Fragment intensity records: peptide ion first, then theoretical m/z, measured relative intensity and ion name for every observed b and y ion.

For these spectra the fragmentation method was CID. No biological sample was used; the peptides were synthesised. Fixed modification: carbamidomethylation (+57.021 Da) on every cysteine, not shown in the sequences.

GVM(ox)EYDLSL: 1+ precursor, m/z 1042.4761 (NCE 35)
<pre>
#1 433.175  2 [b4]
#2 596.238  4 [b5]
#3 610.308  2 [y5]
#4 711.265  10 [b6]
#5 739.351  1 [y6]
#6 824.349  100 [b7]
#7 886.386  5 [y7]
#8 911.382  76 [b8]
</pre>

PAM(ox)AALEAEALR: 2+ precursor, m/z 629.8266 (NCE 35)
<pre>
#1 288.203  5 [y2]
#2 316.133  30 [b3]
#3 359.240  18 [y3]
#4 387.170  20 [b4]
#5 401.227  1 [y7(2+)]
#6 458.207  35 [b5]
#7 488.283  21 [y4]
#8 545.782  21 [y10(2+)]
#9 559.320  49 [y5]
#10 571.291  26 [b6]
#11 581.300  8 [y11(2+)]
#12 688.362  82 [y6]
#13 700.333  17 [b7]
#14 771.371  10 [b8]
#15 801.446  100 [y7]
#16 872.484  67 [y8]
#17 900.413  9 [b9]
#18 943.521  66 [y9]
#19 971.450  8 [b10]
#20 1084.534  6 [b11]
#21 1090.556  27 [y10]
#22 1161.593  7 [y11]
</pre>

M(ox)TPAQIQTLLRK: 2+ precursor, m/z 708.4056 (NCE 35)
<pre>
#1 249.090  3 [b2]
#2 303.214  3 [y2]
#3 416.298  6 [y3]
#4 529.382  6 [y4]
#5 584.364  100 [y10(2+)]
#6 630.430  9 [y5]
#7 634.888  3 [y11(2+)]
#8 635.353  11 [b11(2+)]
#9 658.323  9 [b6]
#10 758.488  14 [y6]
#11 871.572  11 [y7]
#12 999.631  6 [y8]
#13 1000.513  3 [b9]
#14 1167.721  23 [y10]
#15 1269.698  6 [b11]
</pre>

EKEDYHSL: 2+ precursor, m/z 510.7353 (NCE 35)
<pre>
#1 219.134  6 [y2]
#2 356.193  4 [y3]
#3 387.187  4 [b3]
#4 401.672  2 [b6(2+)]
#5 445.188  21 [b7(2+)]
#6 446.214  11 [y7(2+)]
#7 502.214  100 [b4]
#8 519.256  9 [y4]
#9 634.283  11 [y5]
#10 763.326  9 [y6]
#11 802.337  4 [b6]
</pre>

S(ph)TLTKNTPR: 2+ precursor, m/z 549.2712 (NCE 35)
<pre>
#1 175.119  2 [y1]
#2 272.172  18 [y2]
#3 358.706  7 [y6(2+)]
#4 373.219  8 [y3]
#5 382.137  4 [b3]
#6 415.248  22 [y7(2+)]
#7 465.772  44 [y8(2+)]
#8 483.185  100 [b4]
#9 487.262  23 [y4]
#10 611.280  1 [b5]
#11 615.357  14 [y5]
#12 716.405  28 [y6]
#13 725.323  3 [b6]
#14 826.371  4 [b7]
#15 829.489  2 [y7]
#16 923.423  1 [b8]
</pre>

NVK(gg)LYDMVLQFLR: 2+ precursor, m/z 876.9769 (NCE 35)
<pre>
#1 288.203  7 [y2]
#2 388.245  1 [y6(2+)]
#3 424.219  1 [b6(2+)]
#4 435.271  39 [y3]
#5 456.257  40 [b3]
#6 489.739  1 [b7(2+)]
#7 539.273  1 [b8(2+)]
#8 563.330  57 [y4]
#9 569.341  29 [b4]
#10 592.810  1 [y9(2+)]
#11 659.845  3 [b10(2+)]
#12 676.414  69 [y5]
#13 732.404  22 [b5]
#14 733.379  10 [b11(2+)]
#15 770.421  89 [y11(2+)]
#16 775.482  31 [y6]
#17 789.921  6 [b12(2+)]
#18 819.955  32 [y12(2+)]
#19 847.431  23 [b6]
#20 906.523  40 [y7]
#21 978.471  14 [b7]
#22 1021.550  51 [y8]
#23 1077.540  28 [b8]
#24 1184.613  100 [y9]
#25 1190.624  26 [b9]
#26 1297.697  76 [y10]
#27 1318.682  22 [b10]
#28 1465.751  9 [b11]
#29 1539.835  10 [y11]
#30 1578.835  13 [b12]
</pre>